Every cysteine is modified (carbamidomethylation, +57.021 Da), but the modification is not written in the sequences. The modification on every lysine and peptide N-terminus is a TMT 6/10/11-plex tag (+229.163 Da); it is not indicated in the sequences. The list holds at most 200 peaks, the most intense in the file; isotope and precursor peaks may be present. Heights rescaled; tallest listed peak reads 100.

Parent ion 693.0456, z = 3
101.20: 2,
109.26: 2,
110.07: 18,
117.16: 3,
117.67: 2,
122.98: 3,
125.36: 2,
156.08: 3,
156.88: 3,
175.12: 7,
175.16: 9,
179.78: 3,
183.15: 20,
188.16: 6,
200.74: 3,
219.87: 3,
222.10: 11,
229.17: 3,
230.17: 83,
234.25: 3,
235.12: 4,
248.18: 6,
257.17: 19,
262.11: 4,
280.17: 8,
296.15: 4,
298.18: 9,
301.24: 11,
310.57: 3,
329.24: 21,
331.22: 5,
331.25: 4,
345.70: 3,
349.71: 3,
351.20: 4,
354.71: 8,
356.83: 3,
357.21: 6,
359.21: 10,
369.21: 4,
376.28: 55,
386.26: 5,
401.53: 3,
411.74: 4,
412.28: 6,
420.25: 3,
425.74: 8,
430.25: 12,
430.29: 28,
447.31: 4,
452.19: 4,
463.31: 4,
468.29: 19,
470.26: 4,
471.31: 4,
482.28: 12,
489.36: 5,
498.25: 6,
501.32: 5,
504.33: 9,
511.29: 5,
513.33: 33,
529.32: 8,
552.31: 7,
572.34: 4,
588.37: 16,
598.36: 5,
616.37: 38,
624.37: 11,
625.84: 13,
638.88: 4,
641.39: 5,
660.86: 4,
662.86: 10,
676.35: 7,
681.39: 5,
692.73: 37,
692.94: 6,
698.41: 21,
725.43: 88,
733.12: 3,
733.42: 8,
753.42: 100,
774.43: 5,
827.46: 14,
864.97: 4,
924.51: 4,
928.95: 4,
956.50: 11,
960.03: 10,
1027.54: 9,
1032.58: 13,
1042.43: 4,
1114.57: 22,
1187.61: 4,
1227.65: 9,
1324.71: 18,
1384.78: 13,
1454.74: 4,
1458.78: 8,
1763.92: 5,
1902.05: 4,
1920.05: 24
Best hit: VTWHPLSAEEGQHK - 0.99
Modifications: only the fixed ones; Elemental formula: C88[13C]8H147N23[15N]2O26; Monoisotopic mass: 2076.1158 Da; Precursor mass error: -0.4 ppm; Intensity explained: 65%; Backbone bonds with an ion: 13 of 13; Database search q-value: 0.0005; Protein match: Collagen alpha-1(XIV) chain (Col14a1, Q80X19); Protein positions: 643-656; Organism: Mus musculus; Neutral mass: 2076.115 Da; Residues the ladder does not order: none
Annotated peaks: Imm-H (110.07), tag ion (230.17), internal-HP (235.12), y2++ (257.17), internal-PLS-H2O (280.17), internal-PLS (298.18), a1 (301.24), b1 (329.24), y4++ (349.71), internal-PLSA (369.21), y1 (376.28), b2-H2O (412.28), b5++ (425.74), b2 (430.29), internal-EGQH (452.19), b6++ (482.28), internal-PLSAE (498.25), y2 (513.33), b8-H2O++ (552.31), a3 (588.37), b3-H2O (598.36), b3 (616.37), y3-NH3 (624.37), b9++ (625.84), y3 (641.39), y10++ (662.86), y4-NH3 (681.39), y4 (698.41), a4 (725.43), b4 (753.42), y5 (827.46), y6 (956.50), y7 (1027.54), b7-H2O (1032.58), y8 (1114.57), y9 (1227.65), y10 (1324.71)

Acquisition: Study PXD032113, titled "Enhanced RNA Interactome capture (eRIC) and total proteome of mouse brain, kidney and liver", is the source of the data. Material from Mus musculus was analysed. Ex vivo enhanced RNA interactome capture (eRIC) was used to define the RNA-bound proteomes of mouse brain, kidney and liver, comparing UV-crosslinked organ cryosections with non-crosslinked controls and with the total proteome input. Organ cryosections UV-crosslinked (254 nm) or not, lysed, poly(A) RNPs captured on LNA2.T beads and RNase-eluted; SP3 digestion, TMT10plex labelling, high-pH fractionation; nano-LC C18 on Orbitrap Fusion Lumos, positive DDA. The digesting enzyme was trypsin. Instrument of acquisition: Orbitrap Fusion Lumos.